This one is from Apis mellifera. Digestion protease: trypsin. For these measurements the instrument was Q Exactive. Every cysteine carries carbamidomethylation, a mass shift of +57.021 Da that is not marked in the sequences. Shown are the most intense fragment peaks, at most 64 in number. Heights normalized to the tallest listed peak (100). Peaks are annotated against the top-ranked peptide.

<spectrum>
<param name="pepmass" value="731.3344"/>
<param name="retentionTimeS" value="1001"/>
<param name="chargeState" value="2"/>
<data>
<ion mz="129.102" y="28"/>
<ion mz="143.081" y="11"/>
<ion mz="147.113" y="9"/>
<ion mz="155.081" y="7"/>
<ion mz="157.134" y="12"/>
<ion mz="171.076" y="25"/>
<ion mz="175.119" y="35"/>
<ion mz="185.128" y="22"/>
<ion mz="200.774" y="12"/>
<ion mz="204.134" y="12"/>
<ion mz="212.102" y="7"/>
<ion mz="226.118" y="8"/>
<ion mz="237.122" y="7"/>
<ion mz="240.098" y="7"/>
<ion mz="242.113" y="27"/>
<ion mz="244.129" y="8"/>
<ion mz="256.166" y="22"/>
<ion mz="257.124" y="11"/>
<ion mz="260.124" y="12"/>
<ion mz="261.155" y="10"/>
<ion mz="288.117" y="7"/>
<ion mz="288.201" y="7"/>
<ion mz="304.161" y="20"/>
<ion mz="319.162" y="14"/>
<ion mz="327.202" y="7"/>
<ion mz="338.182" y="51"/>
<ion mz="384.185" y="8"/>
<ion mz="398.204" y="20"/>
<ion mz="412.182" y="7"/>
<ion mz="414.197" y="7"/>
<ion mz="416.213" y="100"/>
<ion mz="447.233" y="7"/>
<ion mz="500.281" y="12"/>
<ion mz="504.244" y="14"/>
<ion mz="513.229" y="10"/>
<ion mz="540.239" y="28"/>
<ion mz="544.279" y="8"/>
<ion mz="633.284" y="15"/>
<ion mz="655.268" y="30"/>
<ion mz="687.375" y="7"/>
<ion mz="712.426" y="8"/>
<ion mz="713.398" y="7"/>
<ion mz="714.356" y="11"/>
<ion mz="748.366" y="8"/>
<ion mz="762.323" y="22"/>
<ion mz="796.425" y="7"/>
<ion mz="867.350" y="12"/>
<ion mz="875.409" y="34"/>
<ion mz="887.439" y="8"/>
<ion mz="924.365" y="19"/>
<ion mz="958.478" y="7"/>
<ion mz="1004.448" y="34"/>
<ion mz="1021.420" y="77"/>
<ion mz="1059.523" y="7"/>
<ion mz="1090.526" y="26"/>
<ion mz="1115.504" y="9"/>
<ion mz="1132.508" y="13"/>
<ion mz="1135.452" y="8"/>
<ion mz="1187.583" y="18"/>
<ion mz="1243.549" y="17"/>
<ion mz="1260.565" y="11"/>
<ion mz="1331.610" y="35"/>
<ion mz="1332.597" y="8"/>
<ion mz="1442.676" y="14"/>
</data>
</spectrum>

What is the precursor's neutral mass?
The neutral mass is 1460.654 Da, from (m/z − 1.00728) × 2.

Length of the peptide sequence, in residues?
14 residues in total.

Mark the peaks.
| m/z | ion |
|---|---|
| 1021.42 | y9 |
| 338.18 | y2 |
| 175.12 | y1 |
| 655.27 | y5 |
| 540.24 | y4 |
| 256.17 | b3 |
| 185.13 | b2 |
| 924.37 | y8 |
| 157.13 | a2 |
| 867.35 | y7 |
| 257.12 | internal AAN |
| 1135.45 | y10 |
| 327.20 | b4 |

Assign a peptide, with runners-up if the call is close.
ALAANPGPDDSDYR (near certain, 99%)